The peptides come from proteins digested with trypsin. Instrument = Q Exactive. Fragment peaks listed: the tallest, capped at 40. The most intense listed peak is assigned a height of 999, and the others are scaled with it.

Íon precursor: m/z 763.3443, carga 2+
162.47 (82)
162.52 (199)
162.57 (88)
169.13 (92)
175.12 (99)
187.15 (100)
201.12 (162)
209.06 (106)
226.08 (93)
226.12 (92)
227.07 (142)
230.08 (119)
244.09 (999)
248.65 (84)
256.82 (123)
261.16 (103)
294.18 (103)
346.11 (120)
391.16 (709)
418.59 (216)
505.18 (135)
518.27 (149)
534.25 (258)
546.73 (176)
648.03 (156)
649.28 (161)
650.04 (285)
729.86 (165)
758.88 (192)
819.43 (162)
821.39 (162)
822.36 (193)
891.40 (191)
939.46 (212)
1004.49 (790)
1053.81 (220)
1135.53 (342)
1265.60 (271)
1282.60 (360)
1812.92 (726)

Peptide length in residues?
13 amino acid residues.

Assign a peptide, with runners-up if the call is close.
DQFMLELDGTDNK - 99%

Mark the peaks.
226.08 -> b2-H2O, 227.07 -> b2-NH3, 230.08 -> internal DN, 244.09 -> b2, 261.16 -> y2, 391.16 -> b3, 534.25 -> y5, 649.28 -> y6, 891.40 -> y8, 1004.49 -> y9, 1135.53 -> y10, 1282.60 -> y11

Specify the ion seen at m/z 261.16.
The ion y2 gives the peak at m/z 261.16; it corresponds to the last 2 residues (NK), charge 1+.